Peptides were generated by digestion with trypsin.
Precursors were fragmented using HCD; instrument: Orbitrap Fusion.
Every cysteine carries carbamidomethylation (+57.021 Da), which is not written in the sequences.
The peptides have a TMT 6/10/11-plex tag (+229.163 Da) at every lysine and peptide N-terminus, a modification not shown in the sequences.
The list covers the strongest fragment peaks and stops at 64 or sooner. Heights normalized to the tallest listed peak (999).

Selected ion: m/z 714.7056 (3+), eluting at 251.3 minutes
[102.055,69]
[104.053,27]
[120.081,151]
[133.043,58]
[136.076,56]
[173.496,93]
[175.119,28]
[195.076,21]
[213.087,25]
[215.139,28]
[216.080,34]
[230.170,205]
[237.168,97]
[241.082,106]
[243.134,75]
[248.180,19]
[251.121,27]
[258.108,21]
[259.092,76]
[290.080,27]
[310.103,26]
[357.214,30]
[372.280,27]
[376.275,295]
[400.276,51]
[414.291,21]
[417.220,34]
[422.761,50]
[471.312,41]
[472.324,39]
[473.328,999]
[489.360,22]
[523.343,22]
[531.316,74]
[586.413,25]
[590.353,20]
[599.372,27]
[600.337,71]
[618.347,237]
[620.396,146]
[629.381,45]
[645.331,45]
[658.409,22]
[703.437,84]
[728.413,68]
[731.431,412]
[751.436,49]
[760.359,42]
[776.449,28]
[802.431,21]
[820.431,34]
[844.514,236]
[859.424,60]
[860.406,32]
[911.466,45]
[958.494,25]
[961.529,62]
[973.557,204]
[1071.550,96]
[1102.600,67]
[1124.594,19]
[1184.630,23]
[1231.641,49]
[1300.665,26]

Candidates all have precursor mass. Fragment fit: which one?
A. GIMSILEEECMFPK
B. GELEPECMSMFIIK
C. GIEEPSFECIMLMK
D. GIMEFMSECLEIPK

Candidate A, GIMSILEEECMFPK. b and y ion matches: 14 for A, 2 for B, 5 for C and 6 for D.

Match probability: 99%
What each peak is:
y1 +K	376.275
y2 +P	473.328
y2^2	237.168
y3 +F	620.396
y4 +M	751.436
y5 +C	911.466
b2 +GI	400.276
b3 +M	531.316
b4 +S	618.347
b5 +I	731.431
b6 +L	844.514
b7 +E	973.557
b8 +E	1102.600
b9 +E	1231.641
b4-H2O	600.337
a2	372.280
a4	590.353
a5	703.437
p^2	1071.550
int. LE-CO	215.139
int. EE-H2O	241.082
int. LE	243.134
int. EE	259.092
int. EC	290.080
Imm-E	102.055
Imm-M	104.053
Imm-F	120.081
Imm-C(cam)	133.043
whole tag	230.170